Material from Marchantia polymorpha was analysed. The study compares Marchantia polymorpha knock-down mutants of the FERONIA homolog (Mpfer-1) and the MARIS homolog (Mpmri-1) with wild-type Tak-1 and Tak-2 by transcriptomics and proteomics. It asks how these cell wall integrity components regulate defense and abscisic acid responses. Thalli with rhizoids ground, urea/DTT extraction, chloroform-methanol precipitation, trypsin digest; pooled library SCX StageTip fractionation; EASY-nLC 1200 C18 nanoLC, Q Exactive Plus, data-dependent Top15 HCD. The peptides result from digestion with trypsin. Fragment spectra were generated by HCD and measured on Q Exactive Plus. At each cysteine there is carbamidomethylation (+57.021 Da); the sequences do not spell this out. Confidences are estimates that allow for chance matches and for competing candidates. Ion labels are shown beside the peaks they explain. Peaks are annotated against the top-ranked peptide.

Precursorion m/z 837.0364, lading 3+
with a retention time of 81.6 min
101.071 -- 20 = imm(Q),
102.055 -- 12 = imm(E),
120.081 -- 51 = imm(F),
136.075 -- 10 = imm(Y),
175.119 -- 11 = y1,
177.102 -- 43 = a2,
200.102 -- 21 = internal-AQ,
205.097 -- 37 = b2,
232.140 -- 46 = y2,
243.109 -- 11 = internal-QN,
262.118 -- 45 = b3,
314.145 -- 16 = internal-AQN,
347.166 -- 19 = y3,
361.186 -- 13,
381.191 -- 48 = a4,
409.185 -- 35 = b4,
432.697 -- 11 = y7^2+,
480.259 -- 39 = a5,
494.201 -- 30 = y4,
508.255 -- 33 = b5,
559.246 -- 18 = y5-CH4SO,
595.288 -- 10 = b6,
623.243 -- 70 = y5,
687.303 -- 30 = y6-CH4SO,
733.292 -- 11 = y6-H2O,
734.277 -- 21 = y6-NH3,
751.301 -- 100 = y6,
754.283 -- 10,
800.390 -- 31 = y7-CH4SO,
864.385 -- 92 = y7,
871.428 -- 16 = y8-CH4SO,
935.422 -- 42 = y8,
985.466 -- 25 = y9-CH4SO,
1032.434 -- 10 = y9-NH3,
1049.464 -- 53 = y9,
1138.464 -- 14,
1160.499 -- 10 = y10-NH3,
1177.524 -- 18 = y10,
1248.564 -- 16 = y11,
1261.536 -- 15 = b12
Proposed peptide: GFGFVSYTSDAEAQNALQEM(+15.99)DGR
Assignment confidence: very strong
Other candidates: none close
Modifications: oxidation on M20; Precursor mass error: +0.4 ppm; Bond coverage: 16 of 22; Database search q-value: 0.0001; Precursor neutral mass: 2508.087 Da